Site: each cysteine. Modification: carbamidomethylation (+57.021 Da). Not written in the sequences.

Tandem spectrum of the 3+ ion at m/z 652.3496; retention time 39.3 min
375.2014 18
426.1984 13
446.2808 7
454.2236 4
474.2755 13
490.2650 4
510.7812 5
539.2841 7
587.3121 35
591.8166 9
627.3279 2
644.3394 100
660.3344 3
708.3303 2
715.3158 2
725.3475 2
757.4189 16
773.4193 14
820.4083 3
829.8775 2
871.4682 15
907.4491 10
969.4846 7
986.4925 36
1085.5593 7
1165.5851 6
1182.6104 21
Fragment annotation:
y4: 490.2650
y5: 587.3121
y6: 644.3394
y7: 757.4189
y8: 871.4682
y9: 986.4925
y10: 1085.5593
y11: 1182.6104
y11²⁺: 591.8166
b3: 375.2014
b4: 474.2755
b7: 773.4193
y11-NH3: 1165.5851
int PVDN: 426.1984
int PVDNL: 539.2841
Best candidate: IFNVLGEPVDNLGPVDTR
ID confidence: 0.99
Modifications: none | Molecular formula: C87H139N23O28 | Monoisotopic mass: 1954.0160 Da | Error: +5.6 ppm | Bonds covered: 10 of 17 | Species: Arabidopsis thaliana | Precursor neutral mass: 1954.027 Da

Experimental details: The sample was taken from Arabidopsis thaliana. Sample conditions: strain: Col-0; time: 2.5 weeks growth; medium: soil, 16 hour photoperiod. The protease used was trypsin. Which instrument? Q Exactive.